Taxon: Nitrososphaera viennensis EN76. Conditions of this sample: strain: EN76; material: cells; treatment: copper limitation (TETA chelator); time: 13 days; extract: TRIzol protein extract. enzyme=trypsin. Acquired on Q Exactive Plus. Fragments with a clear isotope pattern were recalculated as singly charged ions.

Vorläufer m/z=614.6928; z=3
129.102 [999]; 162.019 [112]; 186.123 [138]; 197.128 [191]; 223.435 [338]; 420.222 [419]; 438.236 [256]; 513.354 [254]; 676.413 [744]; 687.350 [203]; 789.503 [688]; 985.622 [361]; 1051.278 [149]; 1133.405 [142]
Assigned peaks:
- y4, 513.354
- y5, 676.413
- y6, 789.503
- y8, 985.622
- b4, 420.222
- internal GK, 186.123
- internal PV, 197.128
- internal PPKD, 438.236
Suggested sequence: FGKSPPKDPVIYLKPR
Probability: 90%
Modified residues: none | Elemental formula: C88H140N22O21 | Calculated mass: 1841.0563 Da | Mass error: +0.1 ppm | Protein: 5-carboxymethyl-2-hydroxymuconate Delta-isomerase (NVIE_015830, A0A060HGW9) | Species: Nitrososphaera viennensis | Residues whose order the peaks leave open: F1-S4, P5-D8, P9-V10, L13-R16